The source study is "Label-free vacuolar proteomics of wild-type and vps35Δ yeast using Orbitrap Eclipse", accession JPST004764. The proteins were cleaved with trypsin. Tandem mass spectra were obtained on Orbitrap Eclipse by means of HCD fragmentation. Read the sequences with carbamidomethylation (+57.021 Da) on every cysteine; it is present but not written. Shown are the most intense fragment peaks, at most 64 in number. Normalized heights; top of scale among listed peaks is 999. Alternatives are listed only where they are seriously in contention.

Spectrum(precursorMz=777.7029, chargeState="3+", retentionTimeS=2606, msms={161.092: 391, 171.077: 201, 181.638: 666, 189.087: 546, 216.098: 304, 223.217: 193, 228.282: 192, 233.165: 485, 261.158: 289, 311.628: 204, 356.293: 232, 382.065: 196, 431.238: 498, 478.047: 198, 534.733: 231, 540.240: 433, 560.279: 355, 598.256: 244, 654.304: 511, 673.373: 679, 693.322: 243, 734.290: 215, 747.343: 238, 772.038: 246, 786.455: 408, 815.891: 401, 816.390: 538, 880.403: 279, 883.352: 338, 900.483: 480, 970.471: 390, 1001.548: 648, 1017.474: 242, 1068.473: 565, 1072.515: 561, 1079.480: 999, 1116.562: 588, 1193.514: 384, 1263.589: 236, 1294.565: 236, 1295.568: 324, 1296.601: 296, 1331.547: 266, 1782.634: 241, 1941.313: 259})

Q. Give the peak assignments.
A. {"y3": 431.238, "y4": 560.279, "y5": 673.373, "y6": 786.455, "y7": 900.483, "y8": 1001.548, "y9": 1116.562, "b2": 189.087, "b6": 598.256, "b11": 1068.473, "b11 2+": 534.733, "b2-H2O": 171.077, "b7-H2O": 693.322, "a2": 161.092, "parent-NH3 3+": 772.038}

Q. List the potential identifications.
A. TSGNTHLGGQDFDTNLLEHFK (very strong, 99%)